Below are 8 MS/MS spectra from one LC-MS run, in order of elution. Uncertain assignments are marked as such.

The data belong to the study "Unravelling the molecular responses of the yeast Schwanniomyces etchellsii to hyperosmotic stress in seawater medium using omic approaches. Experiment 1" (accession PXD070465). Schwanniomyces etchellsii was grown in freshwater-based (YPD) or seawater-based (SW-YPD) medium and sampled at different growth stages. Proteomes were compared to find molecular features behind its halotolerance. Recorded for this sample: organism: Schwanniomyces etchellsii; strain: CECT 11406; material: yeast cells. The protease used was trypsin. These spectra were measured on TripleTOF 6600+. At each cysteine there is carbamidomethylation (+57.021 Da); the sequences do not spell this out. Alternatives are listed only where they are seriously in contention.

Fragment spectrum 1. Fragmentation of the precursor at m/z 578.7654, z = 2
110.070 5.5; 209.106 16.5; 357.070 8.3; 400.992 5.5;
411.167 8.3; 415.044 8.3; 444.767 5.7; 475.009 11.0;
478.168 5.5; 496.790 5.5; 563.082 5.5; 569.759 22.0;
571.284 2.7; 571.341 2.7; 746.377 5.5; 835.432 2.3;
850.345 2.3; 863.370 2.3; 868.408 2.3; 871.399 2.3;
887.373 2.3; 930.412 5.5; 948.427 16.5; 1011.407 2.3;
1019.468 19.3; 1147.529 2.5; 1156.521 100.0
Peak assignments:
746.377: y6
948.427: y8
1019.468: y9
209.106: b2
411.167: b4
930.412: y8-H2O
569.759: prec-H2O(2+)
110.070: immonium H
Likeliest peptide: HASDELEAER
P(correct): 0.90
Calculated mass: 1155.5156 Da

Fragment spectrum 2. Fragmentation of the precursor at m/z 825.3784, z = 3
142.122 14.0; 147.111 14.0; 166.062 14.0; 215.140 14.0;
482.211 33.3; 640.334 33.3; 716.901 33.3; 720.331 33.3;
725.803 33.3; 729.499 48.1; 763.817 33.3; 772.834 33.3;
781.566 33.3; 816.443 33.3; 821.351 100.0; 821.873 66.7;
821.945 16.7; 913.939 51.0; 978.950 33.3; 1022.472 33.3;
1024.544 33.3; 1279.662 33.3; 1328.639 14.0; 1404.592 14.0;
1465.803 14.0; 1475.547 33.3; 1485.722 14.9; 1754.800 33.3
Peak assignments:
772.834: y14(2+)
821.351: y15(2+)
1754.800: y16
978.950: y18(2+)
1022.472: y19(2+)
215.140: b2
720.331: b7
Likeliest peptide: ITESSMALPSDNDKNAGHQESSR
P(correct): 0.90
Calculated mass: 2473.1139 Da

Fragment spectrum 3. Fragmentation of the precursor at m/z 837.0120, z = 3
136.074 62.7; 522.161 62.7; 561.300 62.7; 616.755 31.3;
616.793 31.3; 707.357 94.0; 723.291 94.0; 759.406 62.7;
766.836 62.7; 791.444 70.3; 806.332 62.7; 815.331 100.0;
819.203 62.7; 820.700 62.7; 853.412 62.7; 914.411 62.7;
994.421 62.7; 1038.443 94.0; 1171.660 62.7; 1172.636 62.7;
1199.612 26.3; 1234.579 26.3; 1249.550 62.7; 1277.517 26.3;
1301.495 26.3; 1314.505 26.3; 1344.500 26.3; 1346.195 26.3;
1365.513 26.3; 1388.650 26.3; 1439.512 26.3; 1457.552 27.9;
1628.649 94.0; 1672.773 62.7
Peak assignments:
561.300: y6
759.406: y8
1249.550: y12
914.411: y18(2+)
994.421: y19(2+)
522.161: b4
616.755: y12-NH3(2+)
1457.552: b13-H2O
136.074: immonium Y
Likeliest peptide: (pyro)-QCYSCGDLGHVQSDCPTSAQGAK
P(correct): 0.60
Could also be: other (prob. 0.40)

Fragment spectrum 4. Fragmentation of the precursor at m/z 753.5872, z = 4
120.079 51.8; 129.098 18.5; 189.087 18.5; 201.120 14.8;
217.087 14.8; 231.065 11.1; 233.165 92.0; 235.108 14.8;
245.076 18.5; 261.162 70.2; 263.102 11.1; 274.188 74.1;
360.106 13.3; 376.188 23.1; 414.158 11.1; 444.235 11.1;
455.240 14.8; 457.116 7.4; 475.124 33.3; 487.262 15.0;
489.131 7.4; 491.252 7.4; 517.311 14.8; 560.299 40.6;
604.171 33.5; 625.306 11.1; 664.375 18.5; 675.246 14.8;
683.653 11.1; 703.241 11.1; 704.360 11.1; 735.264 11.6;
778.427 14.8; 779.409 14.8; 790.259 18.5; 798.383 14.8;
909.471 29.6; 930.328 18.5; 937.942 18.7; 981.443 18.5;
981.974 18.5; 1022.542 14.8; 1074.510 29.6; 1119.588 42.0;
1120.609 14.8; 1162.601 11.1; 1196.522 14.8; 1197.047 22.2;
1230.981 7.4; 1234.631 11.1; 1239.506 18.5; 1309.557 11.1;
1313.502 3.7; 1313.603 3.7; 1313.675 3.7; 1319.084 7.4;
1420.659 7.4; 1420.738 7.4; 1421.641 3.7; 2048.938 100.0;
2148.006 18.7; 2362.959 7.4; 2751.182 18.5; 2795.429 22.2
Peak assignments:
274.188: y2
517.311: y4
664.375: y5
778.427: y6
909.471: y7
455.240: y7(2+)
1022.542: y8
1119.588: y9
560.299: y9(2+)
1234.631: y10
937.942: y16(2+)
981.443: y17(2+)
2048.938: y18
683.653: y18(3+)
2148.006: y19
1074.510: y19(2+)
1196.522: y21(2+)
2751.182: y24
261.162: b2
376.188: b3
1309.557: y23-H2O(2+)
1239.506: b22-NH3(2+)
233.165: a2
189.087: internal ST
235.108: internal FD-CO
245.076: internal DE
263.102: internal FD
360.106: internal DDE
120.079: immonium F
Likeliest peptide: LFDDEDEVSSTESHADDPLMNFKDVR
P(correct): 0.99
Calculated mass: 3010.3138 Da

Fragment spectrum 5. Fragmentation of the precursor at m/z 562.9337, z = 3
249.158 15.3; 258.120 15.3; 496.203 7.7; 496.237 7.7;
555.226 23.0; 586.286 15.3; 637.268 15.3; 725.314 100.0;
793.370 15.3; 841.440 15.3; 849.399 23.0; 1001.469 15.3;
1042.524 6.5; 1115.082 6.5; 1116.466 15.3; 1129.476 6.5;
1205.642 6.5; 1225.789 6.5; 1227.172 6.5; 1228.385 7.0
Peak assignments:
725.314: y5
1001.469: y7
1116.466: y8
793.370: y13(2+)
849.399: b8
Likeliest peptide: TVGEAIDYIYEEER
P(correct): 0.90
Calculated mass: 1685.7784 Da

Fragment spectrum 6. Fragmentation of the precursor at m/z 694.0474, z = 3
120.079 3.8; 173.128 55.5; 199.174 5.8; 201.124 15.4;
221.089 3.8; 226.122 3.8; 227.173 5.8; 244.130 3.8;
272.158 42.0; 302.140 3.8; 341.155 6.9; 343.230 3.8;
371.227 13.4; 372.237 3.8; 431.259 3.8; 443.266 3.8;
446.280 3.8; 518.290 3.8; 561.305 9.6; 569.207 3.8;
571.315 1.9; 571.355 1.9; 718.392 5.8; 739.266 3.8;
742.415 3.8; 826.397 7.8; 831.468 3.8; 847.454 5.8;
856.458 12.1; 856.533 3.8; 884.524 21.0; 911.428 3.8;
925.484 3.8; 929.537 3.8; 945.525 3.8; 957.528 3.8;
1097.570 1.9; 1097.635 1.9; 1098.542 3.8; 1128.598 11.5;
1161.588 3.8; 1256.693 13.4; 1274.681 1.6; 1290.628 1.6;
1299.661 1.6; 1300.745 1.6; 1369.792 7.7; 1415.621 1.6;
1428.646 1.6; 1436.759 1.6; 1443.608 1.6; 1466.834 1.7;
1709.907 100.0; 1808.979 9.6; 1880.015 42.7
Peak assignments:
446.280: y4
561.305: y5
884.524: y8
1128.598: y10
1256.693: y11
1369.792: y12
742.415: y13(2+)
1709.907: y15
1808.979: y16
1880.015: y17
201.124: b2
272.158: b3
371.227: b4
173.128: a2
244.130: internal KD
Likeliest peptide: SIAVPENLKDEPLLDLTGR
P(correct): 0.99
Calculated mass: 2079.1212 Da

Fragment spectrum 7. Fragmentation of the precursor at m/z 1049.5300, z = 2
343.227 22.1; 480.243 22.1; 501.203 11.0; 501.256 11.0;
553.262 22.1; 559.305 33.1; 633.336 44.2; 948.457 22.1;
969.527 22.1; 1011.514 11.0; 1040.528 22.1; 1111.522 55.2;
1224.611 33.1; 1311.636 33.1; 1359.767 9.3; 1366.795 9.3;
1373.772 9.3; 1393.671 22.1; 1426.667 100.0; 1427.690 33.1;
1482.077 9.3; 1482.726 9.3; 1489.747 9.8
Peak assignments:
948.457: y9
1111.522: y10
1224.611: y11
1311.636: y12
1426.667: y13
559.305: b6
969.527: b10-H2O
1040.528: prec-H2O(2+)
Likeliest peptide: IGSLTSLDSIYDSIDLGNSK
P(correct): 0.90
Calculated mass: 2097.0477 Da

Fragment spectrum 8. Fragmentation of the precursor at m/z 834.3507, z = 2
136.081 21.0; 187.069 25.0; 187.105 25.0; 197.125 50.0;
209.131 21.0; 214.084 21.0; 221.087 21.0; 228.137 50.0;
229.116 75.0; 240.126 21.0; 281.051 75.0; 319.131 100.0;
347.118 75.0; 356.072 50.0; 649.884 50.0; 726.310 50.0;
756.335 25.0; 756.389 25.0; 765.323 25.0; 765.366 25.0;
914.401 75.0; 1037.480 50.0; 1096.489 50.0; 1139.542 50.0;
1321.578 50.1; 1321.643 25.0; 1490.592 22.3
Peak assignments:
914.401: y8
1321.578: y11
347.118: b2
Likeliest peptide: CWPFYGFSDDFAR
P(correct): 0.60
Could also be: other (prob. 0.40)